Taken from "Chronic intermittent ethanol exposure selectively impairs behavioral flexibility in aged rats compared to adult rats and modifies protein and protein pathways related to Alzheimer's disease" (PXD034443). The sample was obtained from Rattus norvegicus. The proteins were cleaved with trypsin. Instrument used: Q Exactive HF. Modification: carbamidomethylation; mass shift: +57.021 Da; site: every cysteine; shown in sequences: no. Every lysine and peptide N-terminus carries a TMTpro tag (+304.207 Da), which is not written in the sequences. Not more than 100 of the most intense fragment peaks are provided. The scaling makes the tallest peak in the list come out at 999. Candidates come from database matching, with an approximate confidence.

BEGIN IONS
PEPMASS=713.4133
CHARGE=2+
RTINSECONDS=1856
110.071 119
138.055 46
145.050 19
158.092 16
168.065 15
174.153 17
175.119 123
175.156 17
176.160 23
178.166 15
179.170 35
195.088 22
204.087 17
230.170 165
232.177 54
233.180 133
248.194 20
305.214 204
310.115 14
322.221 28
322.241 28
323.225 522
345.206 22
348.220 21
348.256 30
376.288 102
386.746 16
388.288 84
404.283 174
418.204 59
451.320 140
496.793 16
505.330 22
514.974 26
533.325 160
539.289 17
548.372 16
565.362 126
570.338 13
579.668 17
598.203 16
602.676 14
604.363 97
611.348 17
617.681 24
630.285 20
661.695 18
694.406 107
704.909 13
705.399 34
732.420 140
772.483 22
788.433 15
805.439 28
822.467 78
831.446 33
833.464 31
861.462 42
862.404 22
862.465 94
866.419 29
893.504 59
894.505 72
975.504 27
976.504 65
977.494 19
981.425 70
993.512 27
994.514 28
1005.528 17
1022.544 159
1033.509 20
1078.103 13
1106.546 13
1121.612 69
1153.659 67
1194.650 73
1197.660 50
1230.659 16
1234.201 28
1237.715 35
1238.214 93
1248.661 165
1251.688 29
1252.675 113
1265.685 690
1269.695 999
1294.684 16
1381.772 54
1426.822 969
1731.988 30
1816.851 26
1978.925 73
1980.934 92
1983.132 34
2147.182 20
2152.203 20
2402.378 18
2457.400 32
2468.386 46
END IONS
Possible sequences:
  VEAQENK 0.99
Modified residues: only the fixed ones | Elemental formula: C49[13C]14H106N12[15N]4O20 | Monoisotopic mass: 1424.8120 Da | Precursor error: +0.0 ppm | From protein: Protein phosphatase 1, regulatory subunit 13B (Ppp1r13b, A0ABK0LM46) | Position in protein: 280-286 | Organism: Rattus norvegicus | Precursor neutral mass: 1424.812 Da | Residues whose order the peaks leave open: none
Fragment ions: 305.214: tag ion, 376.288: a1, 404.283: b1, 451.320: y1, 505.330: a2, 533.325: b2, 565.362: y2, 604.363: b3, 694.406: y3, 732.420: b4, 805.439: y4-NH3, 822.467: y4, 833.464: a5, 861.462: b5, 893.504: y5, 975.504: b6, 1022.544: y6